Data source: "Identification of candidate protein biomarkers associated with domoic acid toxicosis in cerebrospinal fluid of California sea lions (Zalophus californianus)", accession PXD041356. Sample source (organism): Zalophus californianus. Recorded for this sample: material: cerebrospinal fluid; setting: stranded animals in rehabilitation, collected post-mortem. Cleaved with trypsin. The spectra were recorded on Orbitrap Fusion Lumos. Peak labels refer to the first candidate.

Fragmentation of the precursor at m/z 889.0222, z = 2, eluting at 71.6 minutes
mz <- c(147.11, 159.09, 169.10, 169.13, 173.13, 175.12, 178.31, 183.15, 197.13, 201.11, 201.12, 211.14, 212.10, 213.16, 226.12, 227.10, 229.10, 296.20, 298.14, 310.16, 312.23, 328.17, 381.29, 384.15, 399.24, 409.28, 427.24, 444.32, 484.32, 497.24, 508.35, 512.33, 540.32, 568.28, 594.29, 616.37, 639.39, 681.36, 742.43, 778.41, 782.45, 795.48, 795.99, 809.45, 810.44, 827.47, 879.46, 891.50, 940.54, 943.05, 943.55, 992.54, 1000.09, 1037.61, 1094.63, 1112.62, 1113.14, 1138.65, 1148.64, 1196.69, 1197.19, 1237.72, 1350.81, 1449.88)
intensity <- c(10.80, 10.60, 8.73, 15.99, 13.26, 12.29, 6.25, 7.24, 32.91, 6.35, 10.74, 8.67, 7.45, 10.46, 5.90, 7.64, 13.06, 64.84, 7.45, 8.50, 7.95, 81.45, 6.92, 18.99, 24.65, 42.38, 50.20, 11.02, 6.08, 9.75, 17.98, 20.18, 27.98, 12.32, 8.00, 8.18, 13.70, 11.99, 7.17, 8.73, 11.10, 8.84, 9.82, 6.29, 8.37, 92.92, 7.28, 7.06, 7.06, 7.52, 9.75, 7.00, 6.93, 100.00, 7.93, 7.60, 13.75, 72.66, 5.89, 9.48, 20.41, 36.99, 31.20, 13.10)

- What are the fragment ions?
  y1: 147.11
y4: 444.32
y6: 616.37
y8: 827.47
y9: 940.54
y10: 1037.61
y11: 1138.65
y12: 1237.72
y13: 1350.81
y14: 1449.88
b2: 229.10
b3: 328.17
b4: 427.24
b5: 540.32
b6: 639.39
y8-NH3: 810.44
b3-H2O: 310.16
a2: 201.11
a4: 399.24
a5: 512.33
int. PV-CO: 169.13
int. VT-CO: 173.13
int. PL-CO: 183.15
int. PV: 197.13
int. VT: 201.12
int. PL: 211.14
int. PN: 212.10
int. VL: 213.16
int. PVV: 296.20
int. VVL: 312.23
int. PNGD: 384.15
int. PVVL: 409.28
int. PNGDL: 497.24
int. PVVLV: 508.35
int. PNGDLA: 568.28
int. PLPNGD: 594.29

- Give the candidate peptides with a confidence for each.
  MPVVLVTPLPNGDLALK (high, 99%)

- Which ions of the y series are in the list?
  y1, y4, y6, y8, y9, y10, y11, y12, y13 and y14.

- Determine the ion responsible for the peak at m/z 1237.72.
  The peak at m/z 1237.72 is the ion y12, which here means the last 12 residues (VTPLPNGDLALK), charge 1+.

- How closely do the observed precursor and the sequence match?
  m/z calculated: 889.0182. Resulting error: +4.5 ppm.

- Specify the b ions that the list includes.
  b2, b3, b4, b5 and b6.